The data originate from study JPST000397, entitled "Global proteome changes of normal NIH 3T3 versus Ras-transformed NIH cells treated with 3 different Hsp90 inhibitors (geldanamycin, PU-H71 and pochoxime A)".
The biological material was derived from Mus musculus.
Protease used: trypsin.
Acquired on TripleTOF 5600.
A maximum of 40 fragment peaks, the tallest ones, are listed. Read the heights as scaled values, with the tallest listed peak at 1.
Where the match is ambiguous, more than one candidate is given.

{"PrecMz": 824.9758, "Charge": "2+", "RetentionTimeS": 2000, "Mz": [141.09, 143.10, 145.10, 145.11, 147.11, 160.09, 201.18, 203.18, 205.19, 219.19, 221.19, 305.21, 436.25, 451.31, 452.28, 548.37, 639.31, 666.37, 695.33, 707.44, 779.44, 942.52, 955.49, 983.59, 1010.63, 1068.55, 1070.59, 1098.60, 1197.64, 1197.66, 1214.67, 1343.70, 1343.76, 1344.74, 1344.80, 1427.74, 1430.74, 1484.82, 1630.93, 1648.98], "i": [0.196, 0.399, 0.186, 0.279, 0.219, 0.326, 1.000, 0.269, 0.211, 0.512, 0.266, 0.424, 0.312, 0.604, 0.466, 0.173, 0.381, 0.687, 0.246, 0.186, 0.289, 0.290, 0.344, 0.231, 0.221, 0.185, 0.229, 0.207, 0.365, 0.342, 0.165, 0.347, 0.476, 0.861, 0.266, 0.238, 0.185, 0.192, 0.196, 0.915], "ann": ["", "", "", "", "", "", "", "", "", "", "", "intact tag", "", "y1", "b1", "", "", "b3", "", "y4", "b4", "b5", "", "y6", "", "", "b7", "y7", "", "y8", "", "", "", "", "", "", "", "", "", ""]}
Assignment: [+304.2054]-FVDLYGAQK[+304.2054]
ID confidence: 99%
Close rivals: none found
Mods: an iTRAQ 8-plex tag on the N-terminus and an iTRAQ 8-plex tag on K9 | Monoisotopic mass: 1647.9446 Da | Mass error: -4.6 ppm | Explained intensity: 28% | Bonds covered: 7 of 8 | From protein: Trifunctional enzyme subunit alpha, mitochondrial (Hadha, Q8BMS1) | Location: 720-728 | Precursor neutral mass: 1647.937 Da